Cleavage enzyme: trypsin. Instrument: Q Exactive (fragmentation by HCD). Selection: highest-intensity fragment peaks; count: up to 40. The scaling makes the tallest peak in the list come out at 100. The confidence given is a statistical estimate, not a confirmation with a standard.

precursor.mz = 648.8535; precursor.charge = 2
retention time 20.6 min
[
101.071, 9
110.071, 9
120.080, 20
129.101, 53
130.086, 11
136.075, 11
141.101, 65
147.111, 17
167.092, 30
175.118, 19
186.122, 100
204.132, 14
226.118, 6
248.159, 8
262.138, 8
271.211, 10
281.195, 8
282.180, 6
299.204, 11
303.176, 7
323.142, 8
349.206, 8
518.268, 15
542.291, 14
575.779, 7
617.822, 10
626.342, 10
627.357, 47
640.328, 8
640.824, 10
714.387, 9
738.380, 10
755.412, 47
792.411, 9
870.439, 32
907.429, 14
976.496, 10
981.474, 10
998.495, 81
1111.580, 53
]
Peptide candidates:
- (+57.02)-KLQDQPNIQR 0.70
- K(+57.02)LQDQPNIQR 0.15
Observed mass: 1295.692 Da
Peak annotations, taking the likeliest candidate: 186.12 (b1+), 998.50 (y8+), 1111.58 (y9+), 755.41 (y6+), 627.36 (y5+), 870.44 (y7+), 175.12 (y1+), 542.29 (b4+), 299.20 (b2+), 738.38 (y6-NH3+), 981.47 (y8-NH3+), 271.21 (a2+), 101.07 (imm(Q)), 281.20 (b2-H2O+), 303.18 (y2+), 282.18 (b2-NH3+), 226.12 (int(QP))